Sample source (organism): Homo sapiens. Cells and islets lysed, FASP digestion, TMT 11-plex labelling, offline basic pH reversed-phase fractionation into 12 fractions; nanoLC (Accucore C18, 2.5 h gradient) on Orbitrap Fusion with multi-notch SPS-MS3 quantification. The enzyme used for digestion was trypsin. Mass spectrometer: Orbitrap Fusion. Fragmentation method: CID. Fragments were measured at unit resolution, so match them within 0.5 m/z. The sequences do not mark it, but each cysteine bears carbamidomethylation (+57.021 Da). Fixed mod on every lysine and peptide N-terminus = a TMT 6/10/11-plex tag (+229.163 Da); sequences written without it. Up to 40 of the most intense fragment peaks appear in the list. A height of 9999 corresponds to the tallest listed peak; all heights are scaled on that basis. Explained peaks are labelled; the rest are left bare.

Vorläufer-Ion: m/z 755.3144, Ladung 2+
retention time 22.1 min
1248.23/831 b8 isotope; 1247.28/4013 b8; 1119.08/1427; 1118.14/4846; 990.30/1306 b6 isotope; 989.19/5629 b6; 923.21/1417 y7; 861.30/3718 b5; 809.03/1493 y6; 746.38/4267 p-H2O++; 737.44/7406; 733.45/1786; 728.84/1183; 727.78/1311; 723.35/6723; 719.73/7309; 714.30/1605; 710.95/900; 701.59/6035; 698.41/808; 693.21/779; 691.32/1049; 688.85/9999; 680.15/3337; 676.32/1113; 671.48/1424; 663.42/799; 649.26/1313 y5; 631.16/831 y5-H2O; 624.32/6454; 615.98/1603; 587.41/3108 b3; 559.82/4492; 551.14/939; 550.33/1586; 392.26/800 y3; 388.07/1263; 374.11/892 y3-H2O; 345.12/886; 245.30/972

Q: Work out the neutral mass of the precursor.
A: 1508.614 Da, from (m/z − 1.00728) × 2.

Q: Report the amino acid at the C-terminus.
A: Aspartate, symbol D.

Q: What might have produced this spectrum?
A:
1. EDLNCQEEED (99%)

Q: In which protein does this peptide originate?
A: Eukaryotic translation initiation factor 3 subunit G (EIF3G, O75821), residues 135 to 144.

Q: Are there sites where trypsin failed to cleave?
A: There are none.

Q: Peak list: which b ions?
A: b3, b5, b6 and b8.

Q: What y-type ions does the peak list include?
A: y3, y5, y6 and y7.